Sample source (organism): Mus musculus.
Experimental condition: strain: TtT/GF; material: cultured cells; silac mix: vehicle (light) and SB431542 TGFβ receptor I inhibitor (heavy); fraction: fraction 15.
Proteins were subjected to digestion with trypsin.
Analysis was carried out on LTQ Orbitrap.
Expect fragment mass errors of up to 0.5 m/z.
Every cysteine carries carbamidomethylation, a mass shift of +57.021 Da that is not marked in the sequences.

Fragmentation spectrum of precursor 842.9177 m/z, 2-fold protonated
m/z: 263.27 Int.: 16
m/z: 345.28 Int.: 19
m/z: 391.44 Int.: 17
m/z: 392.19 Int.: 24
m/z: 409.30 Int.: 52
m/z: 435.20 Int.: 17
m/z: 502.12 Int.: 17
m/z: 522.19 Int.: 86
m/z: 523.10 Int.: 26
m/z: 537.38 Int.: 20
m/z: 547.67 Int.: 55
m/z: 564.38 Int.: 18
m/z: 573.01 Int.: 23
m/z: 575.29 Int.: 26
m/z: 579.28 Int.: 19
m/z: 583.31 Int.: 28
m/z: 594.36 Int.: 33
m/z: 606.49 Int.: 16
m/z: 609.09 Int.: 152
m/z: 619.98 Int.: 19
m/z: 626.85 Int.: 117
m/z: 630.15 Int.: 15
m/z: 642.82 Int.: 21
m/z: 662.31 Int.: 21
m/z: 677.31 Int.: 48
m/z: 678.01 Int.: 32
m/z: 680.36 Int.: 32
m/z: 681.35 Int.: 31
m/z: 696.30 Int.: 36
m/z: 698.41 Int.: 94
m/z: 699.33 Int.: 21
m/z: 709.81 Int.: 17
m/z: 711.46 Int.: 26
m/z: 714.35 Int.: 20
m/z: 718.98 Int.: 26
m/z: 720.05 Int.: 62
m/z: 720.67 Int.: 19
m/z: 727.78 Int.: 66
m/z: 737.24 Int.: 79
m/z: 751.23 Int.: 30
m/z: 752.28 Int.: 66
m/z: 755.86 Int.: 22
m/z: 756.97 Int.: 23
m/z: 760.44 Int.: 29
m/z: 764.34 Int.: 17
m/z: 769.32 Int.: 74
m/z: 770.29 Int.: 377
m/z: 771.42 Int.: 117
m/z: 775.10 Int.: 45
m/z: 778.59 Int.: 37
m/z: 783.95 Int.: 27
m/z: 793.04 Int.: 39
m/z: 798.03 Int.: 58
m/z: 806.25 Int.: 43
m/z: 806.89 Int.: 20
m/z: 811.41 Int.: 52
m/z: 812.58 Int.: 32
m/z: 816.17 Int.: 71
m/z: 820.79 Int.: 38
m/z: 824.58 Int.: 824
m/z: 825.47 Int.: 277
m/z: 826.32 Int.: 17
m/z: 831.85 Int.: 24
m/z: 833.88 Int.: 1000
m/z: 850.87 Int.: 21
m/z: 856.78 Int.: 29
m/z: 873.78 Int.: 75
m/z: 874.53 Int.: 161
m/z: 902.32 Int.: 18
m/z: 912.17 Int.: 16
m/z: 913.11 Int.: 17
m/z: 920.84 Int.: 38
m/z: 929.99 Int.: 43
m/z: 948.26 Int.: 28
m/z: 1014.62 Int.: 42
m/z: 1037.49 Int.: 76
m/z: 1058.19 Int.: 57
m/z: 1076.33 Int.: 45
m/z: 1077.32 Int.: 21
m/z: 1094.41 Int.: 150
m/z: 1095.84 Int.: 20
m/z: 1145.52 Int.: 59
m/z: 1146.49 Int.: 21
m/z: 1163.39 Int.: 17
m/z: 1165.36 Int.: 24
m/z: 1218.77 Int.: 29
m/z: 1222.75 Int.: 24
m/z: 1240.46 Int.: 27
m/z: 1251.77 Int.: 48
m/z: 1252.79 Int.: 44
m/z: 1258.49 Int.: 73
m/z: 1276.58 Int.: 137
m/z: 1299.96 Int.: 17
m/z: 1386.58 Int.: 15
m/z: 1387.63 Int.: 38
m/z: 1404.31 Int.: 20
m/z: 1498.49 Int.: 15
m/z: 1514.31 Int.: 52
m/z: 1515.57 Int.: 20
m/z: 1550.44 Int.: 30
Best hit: ETTTSAGYHQSIQQK[Label:13C(6)] - very high, 99%
PTMs: a heavy SILAC label on K15
Molecular formula: C64[13C]6H111N21O27
Monoisotopic mass: 1683.8160 Da
Error: +2.9 ppm
Explained intensity: 38%
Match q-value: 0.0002
Protein: N-acetylated-alpha-linked acidic dipeptidase 2 (Naalad2, Q9CZR2)
Organism: Mus musculus
Observed mass: 1683.821 Da
Identified fragments:
  392.19 y3-17
  409.30 y3
  522.19 y4
  523.10 y4 M+1
  609.09 y5
  626.85 y11(2+)
  737.24 y6
  811.41 b8
  812.58 b8 M+1
  833.88 prec-18(2+)
  874.53 y7
  948.26 b9
  1037.49 y8
  1058.19 b10-18
  1076.33 b10
  1094.41 y9
  1163.39 b11
  1165.36 y10
  1258.49 b12-18
  1276.58 b12
  1387.63 b13-17
  1515.57 b14-17